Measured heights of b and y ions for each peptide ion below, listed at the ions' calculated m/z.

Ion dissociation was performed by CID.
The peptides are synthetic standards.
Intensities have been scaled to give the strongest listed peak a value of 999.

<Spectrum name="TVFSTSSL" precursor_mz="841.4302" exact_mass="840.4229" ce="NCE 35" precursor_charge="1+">
<mz_values>306.166 348.192 407.214 435.224 494.246 536.271 623.304 641.314 710.336 740.383</mz_values>
<intensity_values>40 50 70 120 240 140 350 999 240 10</intensity_values>
<annotation>"y3" "b3" "y4" "b4" "y5" "b5" "b6" "y6" "b7" "y7"</annotation>
</Spectrum>

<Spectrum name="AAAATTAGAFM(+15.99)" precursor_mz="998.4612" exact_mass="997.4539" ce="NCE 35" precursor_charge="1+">
<mz_values>313.122 386.203 441.180 487.251 512.217 558.288 613.265 615.310 686.347 714.313 785.350 833.415 856.387 927.424</mz_values>
<intensity_values>50 30 60 30 290 120 250 180 609 310 200 999 160 50</intensity_values>
<annotation>"y2" "b5" "y4" "b6" "y5" "b7" "y6" "b8" "b9" "y7" "y8" "b10" "y9" "y10"</annotation>
</Spectrum>

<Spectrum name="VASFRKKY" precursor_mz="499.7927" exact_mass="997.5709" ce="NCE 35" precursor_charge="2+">
<mz_values>171.113 258.145 310.176 371.224 405.213 409.256 414.740 438.271 450.259 561.314 594.372 689.409 741.441 817.504 828.473 899.510</mz_values>
<intensity_values>40 10 70 20 30 999 320 20 250 30 20 210 40 20 170 20</intensity_values>
<annotation>"b2" "b3" "y2" "y5^2" "b4" "b7^2" "y6^2" "y3" "y7^2" "b5" "y4" "b6" "y5" "b7" "y6" "y7"</annotation>
</Spectrum>

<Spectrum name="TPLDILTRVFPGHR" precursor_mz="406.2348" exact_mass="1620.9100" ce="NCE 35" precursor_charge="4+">
<mz_values>156.593 175.119 199.108 233.630 307.164 312.178 323.851 356.698 361.545 369.199 399.240 427.219 455.771 466.252 475.277 483.273 485.272 505.306 507.628 540.303 541.815 578.840 598.357 613.320 655.870 712.389</mz_values>
<intensity_values>30 61 121 212 30 151 30 91 61 182 151 121 151 515 272 30 454 151 999 61 575 91 394 30 363 61</intensity_values>
<annotation>"y2^2" "y1" "b2" "y4^2" "y5^2" "y2" "y8^3" "y6^2" "y9^3" "y3" "y10^3" "b4" "b8^2" "y4" "y12^3" "b13^3" "y8^2" "b9^2" "y13^3" "b5" "y9^2" "b10^2" "y10^2" "y5" "y11^2" "y6"</annotation>
</Spectrum>

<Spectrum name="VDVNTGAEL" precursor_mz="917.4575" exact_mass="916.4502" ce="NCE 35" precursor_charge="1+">
<mz_values>428.214 490.251 529.262 586.283 604.294 657.320 703.362 786.363 818.389</mz_values>
<intensity_values>42 354 187 125 250 562 187 999 21</intensity_values>
<annotation>"b4" "y5" "b5" "b6" "y6" "b7" "y7" "b8" "y8"</annotation>
</Spectrum>

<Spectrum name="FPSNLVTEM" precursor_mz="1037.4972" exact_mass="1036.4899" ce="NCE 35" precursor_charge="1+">
<mz_values>332.160 380.149 446.203 479.217 559.287 592.301 658.356 706.344 759.404 793.376 888.446 890.429</mz_values>
<intensity_values>20 30 100 40 430 20 999 150 280 20 839 130</intensity_values>
<annotation>"b3" "y3" "b4" "y4" "b5" "y5" "b6" "y6" "b7" "y7" "b8" "y8"</annotation>
</Spectrum>

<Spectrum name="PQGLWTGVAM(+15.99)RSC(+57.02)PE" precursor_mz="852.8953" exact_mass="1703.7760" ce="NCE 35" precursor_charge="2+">
<mz_values>245.113 283.140 396.224 405.144 511.723 582.303 607.311 648.277 650.827 655.287 683.351 711.829 730.842 740.373 779.369 795.312 804.369 839.441 866.349 910.478 965.418 1022.439 1057.514 1123.487 1213.615 1300.647 1309.566 1422.650 1460.677 1479.672</mz_values>
<intensity_values>94 125 187 62 31 219 94 250 94 62 156 31 999 94 406 312 125 125 468 125 125 718 62 843 94 156 562 62 281 343</intensity_values>
<annotation>"y2" "b3" "b4" "y3" "y9^2" "b5" "b11^2" "y5" "b12^2" "y11^2" "b6" "y12^2" "b13^2" "b7" "b14^2" "y6" "y14^2" "b8" "y7" "b9" "y8" "y9" "b10" "y10" "b11" "b12" "y11" "y12" "b13" "y13"</annotation>
</Spectrum>

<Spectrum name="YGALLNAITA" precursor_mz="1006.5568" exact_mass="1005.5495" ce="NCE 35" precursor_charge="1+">
<mz_values>405.213 489.267 518.297 602.351 632.340 703.377 715.435 786.472 816.461 843.493 917.509</mz_values>
<intensity_values>44 55 33 44 44 296 22 132 999 22 428</intensity_values>
<annotation>"b4" "y5" "b5" "y6" "b6" "b7" "y7" "y8" "b8" "y9" "b9"</annotation>
</Spectrum>

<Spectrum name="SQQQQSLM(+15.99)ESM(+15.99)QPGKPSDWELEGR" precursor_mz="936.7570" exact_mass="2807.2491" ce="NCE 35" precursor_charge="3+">
<mz_values>344.156 361.183 472.215 474.267 496.228 544.754 600.274 603.310 608.801 637.312 685.839 687.306 749.868 789.389 800.390 823.386 860.885 866.902 904.416 909.411 947.425 991.448 1004.941 1010.441 1061.483 1076.468 1088.501 1103.481 1104.999 1163.500 1169.028 1216.596 1224.544 1233.057 1273.617 1289.065 1297.087 1310.535 1370.670 1438.594</mz_values>
<intensity_values>40 20 70 50 10 40 100 30 60 30 909 190 70 200 80 110 100 360 579 210 20 20 480 80 370 80 709 20 999 40 559 60 320 390 20 300 350 20 40 190</intensity_values>
<annotation>"b3" "y3" "b4" "y4" "y8^2" "y9^2" "b5" "y5" "y10^2" "y11^2" "y12^2" "b6" "y13^2" "y6" "b7" "y14^2" "b15^2" "y15^2" "y7" "b16^2" "b8" "y8" "y17^2" "b18^2" "y18^2" "b9" "y9" "b19^2" "y19^2" "b10" "y20^2" "y10" "b21^2" "y21^2" "y11" "b22^2" "y22^2" "b11" "y12" "b12"</annotation>
</Spectrum>

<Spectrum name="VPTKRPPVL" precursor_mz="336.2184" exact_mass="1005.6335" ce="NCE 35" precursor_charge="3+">
<mz_values>132.102 197.128 388.742 405.763 438.277 454.290</mz_values>
<intensity_values>40 10 30 110 350 999</intensity_values>
<annotation>"y1" "b2" "b7^2" "y7^2" "b8^2" "y8^2"</annotation>
</Spectrum>

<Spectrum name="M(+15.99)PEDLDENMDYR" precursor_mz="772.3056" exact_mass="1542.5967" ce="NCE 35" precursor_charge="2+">
<mz_values>245.095 338.182 374.138 453.209 489.165 584.250 602.249 650.262 698.293 698.788 717.276 827.335 846.319 942.362 960.362 1055.446 1091.402 1170.473 1206.429 1299.516</mz_values>
<intensity_values>111 999 111 111 166 222 278 55 444 166 333 611 111 833 55 278 55 611 555 222</intensity_values>
<annotation>"b2" "y2" "b3" "y3" "b4" "y4" "b5" "y10^2" "y5" "y11^2" "b6" "y6" "b7" "y7" "b8" "y8" "b9" "y9" "b10" "y10"</annotation>
</Spectrum>

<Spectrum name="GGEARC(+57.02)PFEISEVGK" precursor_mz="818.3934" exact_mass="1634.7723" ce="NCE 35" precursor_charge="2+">
<mz_values>303.203 315.130 381.206 432.245 438.195 454.740 471.231 502.716 503.266 519.277 559.258 583.282 602.774 631.262 632.361 661.332 667.296 696.851 716.830 728.314 745.341 761.404 789.883 875.383 908.472 1004.425 1005.525 1117.510 1165.556 1204.542 1333.584 1392.694 1432.653 1489.674</mz_values>
<intensity_values>210 30 10 70 20 20 120 80 20 370 120 10 120 150 310 30 150 999 130 30 90 180 100 200 20 689 400 589 140 160 649 10 589 210</intensity_values>
<annotation>"y3" "b4" "y7^2" "y4" "b8^2" "y8^2" "b5" "b9^2" "y9^2" "y5" "b10^2" "y10^2" "b11^2" "b6" "y6" "y11^2" "b12^2" "y12^2" "b13^2" "b7" "b14^2" "y7" "y14^2" "b8" "y8" "b9" "y9" "b10" "y10" "b11" "b12" "y12" "b13" "b14"</annotation>
</Spectrum>